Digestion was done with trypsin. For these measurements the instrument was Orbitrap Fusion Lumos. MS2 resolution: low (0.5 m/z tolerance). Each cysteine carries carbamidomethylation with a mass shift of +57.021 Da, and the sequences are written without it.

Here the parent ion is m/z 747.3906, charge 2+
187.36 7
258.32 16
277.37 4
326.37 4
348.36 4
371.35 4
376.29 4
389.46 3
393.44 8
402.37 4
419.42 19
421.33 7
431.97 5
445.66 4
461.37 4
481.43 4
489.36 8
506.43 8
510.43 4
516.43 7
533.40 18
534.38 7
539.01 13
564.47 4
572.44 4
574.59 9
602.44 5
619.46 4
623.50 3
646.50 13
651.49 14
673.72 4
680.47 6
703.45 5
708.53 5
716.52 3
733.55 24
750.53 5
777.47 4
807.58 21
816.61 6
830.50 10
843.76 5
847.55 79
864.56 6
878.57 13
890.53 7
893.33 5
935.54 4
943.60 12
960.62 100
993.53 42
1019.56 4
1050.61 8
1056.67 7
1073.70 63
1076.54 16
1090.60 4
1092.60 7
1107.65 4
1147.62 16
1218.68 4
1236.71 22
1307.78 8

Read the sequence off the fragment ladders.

With a charge of 2+, the precursor at m/z 747.3906 amounts to 1492.767 Da as a neutral molecule.

y fragments, read from the C-terminus, starting with one water and one proton (19.018):
y? 419.42: +400.40 = a gap, left open
y? 533.40: +113.98 = N
y? 646.50: +113.10 = L/I
y? 733.55: +87.05 = S
y? 847.55: +114.00 = N
y? 960.62: +113.07 = L/I
y? 1073.70: +113.08 = L/I
y? 1236.71: +163.01 = Y
y? 1307.78: +71.07 = A
From the last y ion to the intact peptide (MH+): 185.99 = a gap, perhaps W, or A + D, or E + G, or S + V

b series, reading in from the N-terminus, initial value a proton (1.007):
b? 258.32: +257.31 = a gap, perhaps A + W, or C(+57.02) + P, or E + K/Q, or R + T
b? 421.33: +163.01 = Y
b? 534.38: +113.05 = L/I

The steps fix {185.99}AYLLNSLN{400.40}, where a mass stands for residues that they leave open. Leu and Ile weigh the same, so both are written L.

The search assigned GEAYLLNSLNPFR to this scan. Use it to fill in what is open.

185.99 Da is GE, whose residues add up to 186.064.
400.40 Da is PFR, whose residues add up to 400.222.
The whole peptide comes to 1492.767 Da, against 1492.767 measured.

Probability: 0.99
Fragment assignments: b3 258.32, y3-NH3 402.37, y3 419.42, b4 421.33, a5 506.43, y4 533.40, b5 534.38, y5 646.50, y6-NH3 716.52, y6 733.55, b8-H2O or y7-NH3 830.50, y7 847.55, b9-H2O or y8-NH3 943.60, y8 960.62, y9-NH3 1056.67, y9 1073.70, y10-H2O 1218.68, y10 1236.71, y11 1307.78